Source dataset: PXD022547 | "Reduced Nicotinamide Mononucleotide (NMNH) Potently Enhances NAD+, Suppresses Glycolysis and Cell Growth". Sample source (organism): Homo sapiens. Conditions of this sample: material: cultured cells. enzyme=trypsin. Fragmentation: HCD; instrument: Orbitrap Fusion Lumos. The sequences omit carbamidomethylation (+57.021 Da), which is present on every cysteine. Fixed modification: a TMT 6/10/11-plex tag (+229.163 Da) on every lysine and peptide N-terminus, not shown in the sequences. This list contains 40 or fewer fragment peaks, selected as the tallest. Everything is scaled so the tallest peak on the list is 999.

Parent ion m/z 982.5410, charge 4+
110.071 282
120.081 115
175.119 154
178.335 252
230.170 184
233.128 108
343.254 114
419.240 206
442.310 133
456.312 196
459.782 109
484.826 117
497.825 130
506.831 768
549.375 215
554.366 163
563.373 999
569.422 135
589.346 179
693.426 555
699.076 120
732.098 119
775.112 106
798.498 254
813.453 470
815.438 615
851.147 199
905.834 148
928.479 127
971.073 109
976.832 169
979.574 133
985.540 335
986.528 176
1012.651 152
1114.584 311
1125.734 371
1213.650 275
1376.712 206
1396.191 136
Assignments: y1 +R at 175.119 | y3 +PF at 419.240 | y5 +GI at 589.346 | y7 +PE at 815.438 | y9 +GL at 985.540 | y10 +E at 1114.584 | y11 +V at 1213.650 | y12 +Y at 1376.712 | b5^2+ at 456.312 | b6 +T at 1012.651 | b6^2+ at 506.831 | b7 +I at 1125.734 | b7^2+ at 563.373 | b9^2+ +PY at 693.426 | b11^2+ +PL at 798.498 | b14^2+ +FQS at 979.574 | b15^3+ +H at 699.076 | b16^3+ +V at 732.098 | b17^3+ +E at 775.112 | b18^3+ +D at 813.453 | b19^3+ +L at 851.147 | b6-H2O^2+ at 497.825 | b7-H2O^2+ at 554.366 | b14-NH3^2+ at 971.073 | H immonium at 110.071 | F immonium at 120.081 | tag ion at 230.170
Candidates:
1) AKGPVTIPYPLFQSHVEDLYVEGLPEGIPFR (prob. 0.99)
Modifications: only the fixed ones | Molecular formula: C180[13C]8H286N40[15N]2O49 | Theoretical neutral mass: 3926.1388 Da | Share of listed intensity explained: 80% | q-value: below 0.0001 | Measured neutral mass: 3926.135 Da | Order taken from the database: A1-V5, P8-Y9, P10-L11, F12-S14, G23-L24, P25-E26, G27-I28, P29-F30